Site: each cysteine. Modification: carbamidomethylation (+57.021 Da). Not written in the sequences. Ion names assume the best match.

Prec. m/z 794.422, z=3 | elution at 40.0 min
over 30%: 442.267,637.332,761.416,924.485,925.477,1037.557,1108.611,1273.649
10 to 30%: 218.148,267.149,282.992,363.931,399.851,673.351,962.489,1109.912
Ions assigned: y8 924.485, y9 +L 1037.557, y10 +A 1108.611, b11 1273.649, b11²⁺ 637.332
Peptide: ANHTATHLLQWALREVLGDHV
Match confidence: low, 60%

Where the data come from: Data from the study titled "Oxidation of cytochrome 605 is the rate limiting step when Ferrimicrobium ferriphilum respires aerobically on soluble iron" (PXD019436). The origin of the sample is Ferrimicrobium acidiphilum DSM 19497. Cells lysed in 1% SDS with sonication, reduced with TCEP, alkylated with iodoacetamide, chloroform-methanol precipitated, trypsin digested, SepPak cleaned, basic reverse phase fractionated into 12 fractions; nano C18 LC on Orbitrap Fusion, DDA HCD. Sample conditions: strain: DSM 19497; material: cells. Digestion protease: trypsin. The spectra come from Orbitrap Fusion, and fragmentation was by HCD.